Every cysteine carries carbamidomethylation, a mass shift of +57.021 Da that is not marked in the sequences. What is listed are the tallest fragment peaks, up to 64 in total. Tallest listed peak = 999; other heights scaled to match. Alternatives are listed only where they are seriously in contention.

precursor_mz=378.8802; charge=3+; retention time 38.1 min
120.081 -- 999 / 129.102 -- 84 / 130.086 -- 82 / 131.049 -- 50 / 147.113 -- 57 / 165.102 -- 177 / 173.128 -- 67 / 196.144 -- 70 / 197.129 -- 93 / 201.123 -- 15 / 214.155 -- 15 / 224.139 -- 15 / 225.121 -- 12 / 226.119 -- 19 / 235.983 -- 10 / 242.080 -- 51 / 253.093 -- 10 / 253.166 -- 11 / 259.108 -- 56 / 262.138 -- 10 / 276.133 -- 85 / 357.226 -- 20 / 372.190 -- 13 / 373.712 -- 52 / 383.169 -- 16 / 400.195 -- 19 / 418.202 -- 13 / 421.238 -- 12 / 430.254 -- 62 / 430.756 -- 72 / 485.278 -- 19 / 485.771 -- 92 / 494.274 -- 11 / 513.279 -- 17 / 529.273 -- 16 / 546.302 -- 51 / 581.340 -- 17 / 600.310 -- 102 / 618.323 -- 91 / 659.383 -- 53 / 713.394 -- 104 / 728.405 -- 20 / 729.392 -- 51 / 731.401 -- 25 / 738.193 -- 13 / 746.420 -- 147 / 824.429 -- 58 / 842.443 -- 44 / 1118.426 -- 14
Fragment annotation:
147.113 y1
262.138 y2
546.302 y4
659.383 y5
746.420 y6
373.712 y6++
430.254 y7++
494.274 y8++
276.133 b2
129.102 y1-H2O
130.086 y1-NH3
529.273 y4-NH3
729.392 y6-NH3
485.278 y8-H2O++
485.771 y8-NH3++
259.108 b2-NH3
372.190 b3-NH3
728.405 b6-NH3
173.128 LS-CO internal
201.123 LS internal
357.226 SLR internal
400.195 RQD internal
513.279 LRQD internal
120.081 immonium F
ID: FQLSLRQDK (0.99)
PTMs: none | Elemental formula: C50H83N15O15 | Matched intensity: 65% | From protein: Receptor-type tyrosine-protein phosphatase R (PTPRR, Q15256) | Precursor neutral mass: 1133.619 Da | Order not shown by the fragments: R6-Q7

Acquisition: Sample: Homo sapiens. Peptides were generated by digestion with trypsin. Which fragmentation method? HCD.